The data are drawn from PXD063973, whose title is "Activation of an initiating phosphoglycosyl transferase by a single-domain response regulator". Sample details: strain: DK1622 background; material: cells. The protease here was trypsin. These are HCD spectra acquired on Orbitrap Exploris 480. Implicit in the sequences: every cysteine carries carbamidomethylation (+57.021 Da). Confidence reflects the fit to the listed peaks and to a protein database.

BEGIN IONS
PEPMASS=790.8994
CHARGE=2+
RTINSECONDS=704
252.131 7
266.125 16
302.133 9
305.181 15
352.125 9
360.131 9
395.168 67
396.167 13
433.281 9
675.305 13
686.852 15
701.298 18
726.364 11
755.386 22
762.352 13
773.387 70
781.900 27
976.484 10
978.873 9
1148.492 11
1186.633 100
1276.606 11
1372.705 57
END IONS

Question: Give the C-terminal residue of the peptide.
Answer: The residue is lysine (K).

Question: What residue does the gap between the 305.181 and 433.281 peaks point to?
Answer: Observed 128.100, residue mass 128.095, matched to lysine (K).

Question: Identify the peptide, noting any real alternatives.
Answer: AHGEPLGDEEIKGTK (0.99)

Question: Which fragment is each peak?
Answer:
266.13  b3
305.18  y3
395.17  b4
433.28  y4
686.85  y13++
755.39  y14++
781.90  precursor-H2O++
976.48  y9
1186.63  y11
1276.61  b12
1372.71  y13

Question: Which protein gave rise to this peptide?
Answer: Transketolase (tkt, Q1CVV7), residues 276 to 290.

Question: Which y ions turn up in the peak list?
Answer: y3, y4, y9, y11, y13 and y14.